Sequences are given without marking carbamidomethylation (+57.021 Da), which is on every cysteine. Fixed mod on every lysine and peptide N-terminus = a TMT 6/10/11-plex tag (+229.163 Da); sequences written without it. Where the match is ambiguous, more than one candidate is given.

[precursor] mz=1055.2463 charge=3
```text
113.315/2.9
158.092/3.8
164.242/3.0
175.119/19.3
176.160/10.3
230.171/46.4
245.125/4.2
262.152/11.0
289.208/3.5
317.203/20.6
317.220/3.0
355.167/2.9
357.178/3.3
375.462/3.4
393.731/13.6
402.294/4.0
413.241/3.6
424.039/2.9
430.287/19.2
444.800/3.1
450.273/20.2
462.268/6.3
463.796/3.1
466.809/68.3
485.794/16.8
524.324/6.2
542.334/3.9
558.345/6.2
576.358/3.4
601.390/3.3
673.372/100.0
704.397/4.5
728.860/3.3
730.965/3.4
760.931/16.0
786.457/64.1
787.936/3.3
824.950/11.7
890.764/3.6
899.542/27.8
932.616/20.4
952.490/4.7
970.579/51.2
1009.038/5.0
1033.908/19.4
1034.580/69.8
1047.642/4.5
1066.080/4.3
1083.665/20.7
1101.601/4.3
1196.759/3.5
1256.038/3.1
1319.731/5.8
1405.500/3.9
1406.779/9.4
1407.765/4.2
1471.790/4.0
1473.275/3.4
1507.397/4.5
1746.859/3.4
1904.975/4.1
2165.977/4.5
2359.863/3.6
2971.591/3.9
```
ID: SLQDIIAILGM(+15.99)DELSE(+14.02)EDKLTVSR 45% / SLQDIIAILGM(+15.99)DELSEE(+14.02)DKLTVSR 45%
Localization is not certain.
Organism: Mus musculus
Interpreted peaks (top candidate): 175.119: y1+, 262.152: y2+, 462.268: y4+, 932.616: y6+, 466.809: y6++, 1047.642: y7+, 524.324: y7++, 1319.731: y9+, 1406.779: y10+, 824.950: y12++, 317.203: b1+, 430.287: b2+, 558.345: b3+, 673.372: b4+, 786.457: b5+, 899.542: b6+, 970.579: b7+, 1083.665: b8+, 1196.759: b9+, 158.092: y1-NH3+, 245.125: y2-NH3+, 2971.591: b23-H2O+, 289.208: a1+, 402.294: a2+, 1033.908: prec-CH4SO+++, 357.178: internal LQD, 413.241: internal DIIA, 230.171: cleaved tag

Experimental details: organism=Mus musculus. Sample details: strain: C57BL/6 background; material: tibialis anterior muscle; health: mixed: healthy and Duchenne muscular dystrophy models; time: 16 weeks of age; multiplexed genotypes: wild type, mdx, mdx52 (3 mice each); fraction: IEF fraction 72. The sample was digested using trypsin. The measurements used Q Exactive as the mass spectrometer and HCD for fragmentation.